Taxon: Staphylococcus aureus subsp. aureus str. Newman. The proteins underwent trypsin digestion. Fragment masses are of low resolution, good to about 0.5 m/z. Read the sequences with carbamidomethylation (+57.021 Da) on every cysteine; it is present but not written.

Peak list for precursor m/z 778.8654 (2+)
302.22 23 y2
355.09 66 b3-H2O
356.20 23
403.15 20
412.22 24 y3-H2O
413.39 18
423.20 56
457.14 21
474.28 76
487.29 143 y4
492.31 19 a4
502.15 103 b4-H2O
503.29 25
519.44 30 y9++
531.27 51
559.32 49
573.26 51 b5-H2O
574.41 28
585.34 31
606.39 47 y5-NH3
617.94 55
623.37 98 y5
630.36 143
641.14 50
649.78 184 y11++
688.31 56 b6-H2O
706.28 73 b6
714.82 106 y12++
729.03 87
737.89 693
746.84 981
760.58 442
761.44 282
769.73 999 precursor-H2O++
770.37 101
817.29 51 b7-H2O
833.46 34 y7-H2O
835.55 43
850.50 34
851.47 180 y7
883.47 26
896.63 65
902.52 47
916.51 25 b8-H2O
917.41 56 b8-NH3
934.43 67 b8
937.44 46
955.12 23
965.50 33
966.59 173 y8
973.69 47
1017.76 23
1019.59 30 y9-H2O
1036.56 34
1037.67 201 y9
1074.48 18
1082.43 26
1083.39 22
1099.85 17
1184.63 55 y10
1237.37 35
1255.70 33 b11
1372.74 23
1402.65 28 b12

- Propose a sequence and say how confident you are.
  EENFADEVK[+8.0142]GQM[+15.9949]K[+8.0142] (confidence 99%)

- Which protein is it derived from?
  Elongation factor Ts (tsf, A6QGF7), residues 281 to 293.

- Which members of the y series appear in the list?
  y2, y4, y5, y7, y8, y9, y10, y11 and y12.